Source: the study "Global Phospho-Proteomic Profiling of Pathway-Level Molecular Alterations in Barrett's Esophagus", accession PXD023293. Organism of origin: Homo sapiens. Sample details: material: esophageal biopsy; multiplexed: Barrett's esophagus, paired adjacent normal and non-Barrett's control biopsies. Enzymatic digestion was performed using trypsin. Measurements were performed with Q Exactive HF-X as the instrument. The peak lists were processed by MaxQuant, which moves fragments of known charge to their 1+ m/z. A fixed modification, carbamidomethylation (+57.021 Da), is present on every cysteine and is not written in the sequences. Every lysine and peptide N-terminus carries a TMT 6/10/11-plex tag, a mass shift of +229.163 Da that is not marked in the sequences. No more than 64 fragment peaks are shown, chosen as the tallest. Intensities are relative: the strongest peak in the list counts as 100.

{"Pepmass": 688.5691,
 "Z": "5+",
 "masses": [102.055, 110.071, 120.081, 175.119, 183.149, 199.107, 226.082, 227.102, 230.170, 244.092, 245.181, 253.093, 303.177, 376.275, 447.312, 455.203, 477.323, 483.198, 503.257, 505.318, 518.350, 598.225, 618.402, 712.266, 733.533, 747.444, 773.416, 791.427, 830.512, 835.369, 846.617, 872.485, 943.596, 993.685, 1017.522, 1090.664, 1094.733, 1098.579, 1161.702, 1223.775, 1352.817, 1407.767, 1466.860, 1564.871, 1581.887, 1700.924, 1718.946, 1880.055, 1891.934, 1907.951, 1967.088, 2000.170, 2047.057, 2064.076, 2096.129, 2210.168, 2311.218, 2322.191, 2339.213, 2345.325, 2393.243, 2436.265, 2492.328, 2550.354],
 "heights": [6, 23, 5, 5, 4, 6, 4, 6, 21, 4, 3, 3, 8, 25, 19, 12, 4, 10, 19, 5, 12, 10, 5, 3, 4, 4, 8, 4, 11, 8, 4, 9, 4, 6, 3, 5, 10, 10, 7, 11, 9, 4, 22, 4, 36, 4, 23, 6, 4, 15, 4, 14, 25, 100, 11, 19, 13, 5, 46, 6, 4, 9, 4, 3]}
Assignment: QKDIFAMDDKSENEPIENEAAK
Probability: 99%
Molecular formula: C138[13C]16H248N32[15N]4O49S | Intensity explained: 32% | Protein match: Succinate--CoA ligase [GDP-forming] subunit beta, mitochondrial (SUCLG2, Q96I99) | Protein positions: 270-291 | Organism: Homo sapiens | Stretches of unproven order: Q1-D3, M7-D8, D9-K10, I16-E19
Interpreted peaks:
y1	376.275
y2	447.312
y3	518.350
b3	830.512
b4	943.596
b5	1090.664
b6	1161.702
b8	1407.767
b10	1880.055
b11	1967.088
b12	2096.129
b13	2210.168
b14	2339.213
b15	2436.265
b14-NH3	2322.191
a14	2311.218
E immonium	102.055
F immonium	120.081
cleaved tag	230.170